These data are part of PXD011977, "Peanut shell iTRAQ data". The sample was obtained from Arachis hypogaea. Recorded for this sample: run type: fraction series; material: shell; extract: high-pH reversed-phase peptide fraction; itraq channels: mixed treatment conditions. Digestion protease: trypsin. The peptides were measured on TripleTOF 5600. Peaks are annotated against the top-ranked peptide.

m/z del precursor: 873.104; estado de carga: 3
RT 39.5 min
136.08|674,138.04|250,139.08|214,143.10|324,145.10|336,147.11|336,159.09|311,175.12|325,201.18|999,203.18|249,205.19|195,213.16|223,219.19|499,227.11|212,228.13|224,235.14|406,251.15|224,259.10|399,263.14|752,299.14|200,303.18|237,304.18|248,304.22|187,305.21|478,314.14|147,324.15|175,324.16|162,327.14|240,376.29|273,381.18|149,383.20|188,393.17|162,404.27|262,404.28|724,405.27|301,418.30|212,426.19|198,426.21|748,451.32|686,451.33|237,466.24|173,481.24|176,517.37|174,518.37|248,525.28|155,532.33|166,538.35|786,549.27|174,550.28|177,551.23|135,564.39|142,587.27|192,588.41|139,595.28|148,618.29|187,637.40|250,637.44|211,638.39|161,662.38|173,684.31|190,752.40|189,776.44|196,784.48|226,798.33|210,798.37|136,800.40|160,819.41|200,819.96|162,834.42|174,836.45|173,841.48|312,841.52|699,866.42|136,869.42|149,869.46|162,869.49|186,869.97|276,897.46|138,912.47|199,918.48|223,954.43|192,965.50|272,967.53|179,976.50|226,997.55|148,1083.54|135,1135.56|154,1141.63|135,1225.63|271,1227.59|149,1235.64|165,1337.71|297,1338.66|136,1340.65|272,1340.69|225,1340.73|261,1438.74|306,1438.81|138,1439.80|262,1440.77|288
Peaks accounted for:
451.32,y1+ +K(+304.21)
538.35,y2+ +S
637.40,y3+ +V
784.48,y4+ +F
841.52,y5+ +G
1141.63,y9+
869.46,y14++
263.14,b2+ +VY
426.21,b3+ +Y
525.28,b4+ +V
752.40,b6+ +LN
235.14,a2+
314.14,internal-PES
684.31,internal-PPESWS
136.08,immonium Y
159.09,immonium W
305.21,tag ion
869.97,y14++ 13C
Call: VYYVLNQPPESWSGGVGFVSK(+304.21), secure
Chemical formula: C116[13C]7H181N28[15N]O34
Monoisotopic mass: 2616.3531 Da
Source protein: NADH-cytochrome b5 reductase (Ahy_A06g028971, A0A445CS99)
Residues: 211-231